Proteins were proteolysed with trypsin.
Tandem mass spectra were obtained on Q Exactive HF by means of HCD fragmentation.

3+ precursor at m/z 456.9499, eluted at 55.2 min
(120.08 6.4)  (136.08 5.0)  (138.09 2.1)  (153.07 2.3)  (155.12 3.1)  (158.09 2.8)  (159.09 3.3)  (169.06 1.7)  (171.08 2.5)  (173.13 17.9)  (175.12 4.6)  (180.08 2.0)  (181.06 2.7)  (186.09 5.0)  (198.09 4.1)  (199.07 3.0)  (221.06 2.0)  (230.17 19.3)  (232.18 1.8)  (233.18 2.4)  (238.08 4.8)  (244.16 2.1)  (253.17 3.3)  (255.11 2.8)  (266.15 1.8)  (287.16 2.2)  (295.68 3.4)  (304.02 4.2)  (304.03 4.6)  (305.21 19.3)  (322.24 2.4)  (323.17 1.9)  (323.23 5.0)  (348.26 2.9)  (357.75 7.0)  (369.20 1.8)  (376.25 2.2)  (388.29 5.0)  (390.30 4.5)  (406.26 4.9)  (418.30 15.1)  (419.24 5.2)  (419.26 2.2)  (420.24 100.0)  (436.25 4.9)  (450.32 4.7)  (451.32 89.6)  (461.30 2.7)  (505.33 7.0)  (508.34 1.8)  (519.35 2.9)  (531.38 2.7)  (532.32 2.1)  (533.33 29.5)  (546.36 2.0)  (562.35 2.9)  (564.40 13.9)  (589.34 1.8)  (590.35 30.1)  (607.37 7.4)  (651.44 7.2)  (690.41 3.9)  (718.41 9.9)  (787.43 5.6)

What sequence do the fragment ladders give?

Since the precursor at m/z 456.9499 has charge 3+, its neutral mass is 1367.828 Da.

y ladder as read from the C-terminus, with water plus a proton (19.018) as the base:
y1 451.32: +432.30 = K(+304.21)
y2 564.40: +113.08 = L/I
y3 651.44: +87.04 = S
Subtracting the last y ion from MH+: 717.40 = a gap that this step does not resolve

b ions in order from the N-terminus, measured from a proton (1.007):
b1 420.24: +419.23 = D with the terminal +304.21
b2 533.33: +113.09 = L/I
b3 590.35: +57.02 = G
b4 718.41: +128.06 = Q
Subtract the last b ion from the whole peptide (MH+, less water): 632.41 = a gap that this step does not resolve

Peptide: [TMTpro]-DIGQSIK[TMTpro] | calculated mass: 1367.827 Da. The masses do not tell L from I, so that choice is not read from the ladders.

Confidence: 99%
Ion assignments:
- int. GQ-CO, 158.09
- int. GQ, 186.09
- tag ion, 305.21
- b1, 420.24
- y1, 451.32
- a2, 505.33
- b2, 533.33
- a3, 562.35
- y2, 564.40
- b3, 590.35
- y3, 651.44
- a4, 690.41
- b4, 718.41
- b5-H2O, 787.43